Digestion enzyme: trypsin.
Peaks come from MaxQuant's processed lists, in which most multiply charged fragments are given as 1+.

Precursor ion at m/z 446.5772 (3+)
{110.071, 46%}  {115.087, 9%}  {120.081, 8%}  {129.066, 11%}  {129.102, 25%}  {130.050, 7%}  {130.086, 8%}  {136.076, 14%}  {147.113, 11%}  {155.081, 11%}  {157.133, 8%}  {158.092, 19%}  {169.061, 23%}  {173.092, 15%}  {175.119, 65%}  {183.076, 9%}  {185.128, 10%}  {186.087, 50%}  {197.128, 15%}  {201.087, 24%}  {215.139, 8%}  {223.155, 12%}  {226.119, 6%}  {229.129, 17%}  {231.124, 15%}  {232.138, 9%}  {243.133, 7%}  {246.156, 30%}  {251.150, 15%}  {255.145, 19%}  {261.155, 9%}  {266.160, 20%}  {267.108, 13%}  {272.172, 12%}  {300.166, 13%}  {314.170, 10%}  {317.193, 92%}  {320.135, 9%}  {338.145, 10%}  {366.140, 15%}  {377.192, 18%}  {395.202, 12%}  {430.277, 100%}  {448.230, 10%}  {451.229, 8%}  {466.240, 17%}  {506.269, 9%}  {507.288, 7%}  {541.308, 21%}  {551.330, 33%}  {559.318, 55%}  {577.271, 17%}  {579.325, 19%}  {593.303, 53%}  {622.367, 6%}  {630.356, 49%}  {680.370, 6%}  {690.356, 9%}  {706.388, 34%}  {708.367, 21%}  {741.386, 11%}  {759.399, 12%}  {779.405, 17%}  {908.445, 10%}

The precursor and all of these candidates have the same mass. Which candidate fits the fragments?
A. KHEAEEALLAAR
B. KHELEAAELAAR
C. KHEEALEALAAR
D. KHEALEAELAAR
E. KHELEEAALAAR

D, which is KHEALEAELAAR.

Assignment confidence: 99%
Interpreted peaks:
| m/z | ion |
|---|---|
| 175.119 | y1 +R |
| 246.156 | y2 +A |
| 317.193 | y3 +A |
| 430.277 | y4 +L |
| 559.318 | y5 +E |
| 630.356 | y6 +A |
| 759.399 | y7 +E |
| 266.160 | b2 +KH |
| 395.202 | b3 +E |
| 466.240 | b4 +A |
| 579.325 | b5 +L |
| 708.367 | b6 +E |
| 779.405 | b7 +A |
| 908.445 | b8 +E |
| 158.092 | y1-NH3 |
| 229.129 | y2-NH3 |
| 300.166 | y3-NH3 |
| 541.308 | y5-H2O |
| 741.386 | y7-H2O |
| 377.192 | b3-H2O |
| 448.230 | b4-H2O |
| 690.356 | b6-H2O |
| 551.330 | a5 |
| 680.370 | a6 |
| 157.133 | internal AL-CO |
| 173.092 | internal EA-CO |
| 183.076 | internal EA-H2O |
| 185.128 | internal AL |
| 201.087 | internal EA |
| 215.139 | internal LE-CO |
| 243.133 | internal LE |
| 267.108 | internal HE |
| 314.170 | internal EAL |
| 320.135 | internal HEA-H2O |
| 338.145 | internal HEA |
| 451.229 | internal HEAL |
| 110.071 | imm. H |